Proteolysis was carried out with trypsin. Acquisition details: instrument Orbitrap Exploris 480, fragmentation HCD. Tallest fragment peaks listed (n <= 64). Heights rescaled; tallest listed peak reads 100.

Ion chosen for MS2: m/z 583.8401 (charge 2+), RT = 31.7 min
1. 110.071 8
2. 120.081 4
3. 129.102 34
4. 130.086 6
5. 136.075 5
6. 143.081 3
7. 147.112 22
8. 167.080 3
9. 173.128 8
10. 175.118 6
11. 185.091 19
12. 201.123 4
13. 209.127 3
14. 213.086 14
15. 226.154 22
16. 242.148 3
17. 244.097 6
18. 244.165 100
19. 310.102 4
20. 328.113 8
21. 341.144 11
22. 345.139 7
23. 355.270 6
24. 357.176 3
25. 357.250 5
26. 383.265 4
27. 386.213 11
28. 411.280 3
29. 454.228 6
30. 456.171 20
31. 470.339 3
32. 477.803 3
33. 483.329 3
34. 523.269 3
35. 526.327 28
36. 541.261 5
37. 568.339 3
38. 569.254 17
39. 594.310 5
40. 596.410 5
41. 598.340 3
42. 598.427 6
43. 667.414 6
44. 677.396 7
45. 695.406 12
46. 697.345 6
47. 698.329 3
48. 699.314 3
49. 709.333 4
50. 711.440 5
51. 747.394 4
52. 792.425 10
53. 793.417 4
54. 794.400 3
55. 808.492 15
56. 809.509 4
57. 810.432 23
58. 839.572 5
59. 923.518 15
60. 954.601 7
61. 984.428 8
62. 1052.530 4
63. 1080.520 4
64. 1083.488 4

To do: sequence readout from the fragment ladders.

With a charge of 2+, the precursor at m/z 583.8401 amounts to 1165.666 Da as a neutral molecule.

y ions in order from the C-terminus, measured from water plus a proton (19.018):
y1 147.112: +128.094 = K
y2 244.165: +97.053 = P
y3 357.250: +113.085 = L/I
y5 598.427: +241.177 = a gap that may be K + L/I (this step gives no order)
y7 839.572: +241.145 = a gap that may be L/I + Q (this step gives no order)
y8 954.601: +115.029 = D
Taking the last y ion from MH+ leaves 212.07 = a gap that may be D + P (this step gives no order)

Beginning at a proton (1.007), read the b ions from the N-terminus:
b2 213.086: +212.079 = a gap that may be D + P (this step gives no order)
b3 328.113: +115.027 = D
b4 456.171: +128.058 = Q
b5 569.254: +113.083 = L/I
b6 697.345: +128.091 = K
b7 810.432: +113.087 = L/I
b8 923.518: +113.086 = L/I
Delta (MH+ - H2O - last b): 225.14 = a gap that may be K + P (this step gives no order)

So far the sequence reads [gap 212.079]DQLKLLPK, with masses in place of the unread parts. L stands for leucine or isoleucine, which have the same mass.

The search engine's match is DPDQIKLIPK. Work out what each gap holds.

The gap of 212.079 is DP, calculated 212.080.
Its calculated mass is 1165.671 Da, and the precursor gives 1165.666.

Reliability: secure
Matched peaks: 147.112 y1; 244.165 y2; 357.250 y3; 598.427 y5; 839.572 y7; 954.601 y8; 477.803 y8^2; 526.327 y9^2; 213.086 b2; 328.113 b3; 456.171 b4; 569.254 b5; 697.345 b6; 810.432 b7; 923.518 b8; 129.102 y1-H2O; 130.086 y1-NH3; 226.154 y2-H2O; 310.102 b3-H2O; 792.425 b7-H2O; 185.091 a2; 541.261 a5; 242.148 internal-QI; 341.144 internal-PDQ; 355.270 internal-IKL; 357.176 internal-DQI; 454.228 internal-PDQI; 483.329 internal-QIKL; 695.406 internal-PDQIKL